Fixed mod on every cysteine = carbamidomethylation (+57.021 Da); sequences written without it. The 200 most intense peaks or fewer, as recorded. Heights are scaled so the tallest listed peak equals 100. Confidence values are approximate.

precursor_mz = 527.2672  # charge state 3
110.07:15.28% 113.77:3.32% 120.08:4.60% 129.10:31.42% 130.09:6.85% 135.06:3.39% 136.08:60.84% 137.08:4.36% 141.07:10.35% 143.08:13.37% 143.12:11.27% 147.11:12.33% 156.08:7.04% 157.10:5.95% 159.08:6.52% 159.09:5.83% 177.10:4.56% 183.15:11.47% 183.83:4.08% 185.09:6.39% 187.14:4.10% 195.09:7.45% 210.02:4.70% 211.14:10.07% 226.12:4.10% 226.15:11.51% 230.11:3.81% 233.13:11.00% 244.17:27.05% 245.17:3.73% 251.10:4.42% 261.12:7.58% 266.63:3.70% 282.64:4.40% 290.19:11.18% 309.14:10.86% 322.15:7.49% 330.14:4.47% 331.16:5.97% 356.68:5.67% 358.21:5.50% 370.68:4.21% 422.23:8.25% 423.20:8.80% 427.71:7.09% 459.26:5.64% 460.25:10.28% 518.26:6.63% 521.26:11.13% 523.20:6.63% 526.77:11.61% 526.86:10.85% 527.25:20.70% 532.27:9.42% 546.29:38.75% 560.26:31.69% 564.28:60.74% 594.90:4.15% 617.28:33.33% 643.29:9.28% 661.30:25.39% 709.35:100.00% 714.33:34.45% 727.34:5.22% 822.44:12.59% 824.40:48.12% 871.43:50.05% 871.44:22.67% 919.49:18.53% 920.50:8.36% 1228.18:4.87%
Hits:
* [Formyl]-VTGHHTPLYSTNPK: leaning
* VT[Formyl]GHHTPLYSTNPK: doubtful
From protein: chitinase (SAMN05444388_102313, A0A1M5IZ07); Protein positions: 214-227; Organism: Flavobacterium johnsoniae
Annotation for the first candidate: 110.07 is imm. H; 129.10 is y1-18; 130.09 is y1-17; 136.08 is imm. Y; 137.08 is imm. Y 13C; 141.07 is internal TG-18; 147.11 is y1; 159.08 is internal TG; 183.15 is internal PL-28; 195.09 is internal GH; 211.14 is internal PL; 226.15 is y2-18; 244.17 is y2; 245.17 is y2 13C; 251.10 is internal YS; 322.15 is b6-18^2; 331.16 is b6^2; 358.21 is y3; 370.68 is b7-18^2; 423.20 is b4; 459.26 is y4; 460.25 is y8^2; 521.26 is precursor-18^3; 546.29 is y5; 560.26 is b5; 643.29 is b6-18; 661.30 is b6; 709.35 is y6; 822.44 is y7; 871.44 is b8; 919.49 is y8

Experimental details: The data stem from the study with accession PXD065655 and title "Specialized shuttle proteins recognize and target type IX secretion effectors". organism=Flavobacterium johnsoniae. Experimental condition: strain: CJ1827 (streptomycin-resistant derivative of ATCC 17061); material: cell lysate; medium: Casitone Yeast Extract (CYE); extract: anti-GFP co-immunoprecipitation after DSSO cross-linking. Digestion: trypsin. Instrument | Q Exactive Plus. Charge deconvolution was applied to those fragments whose charge was readable.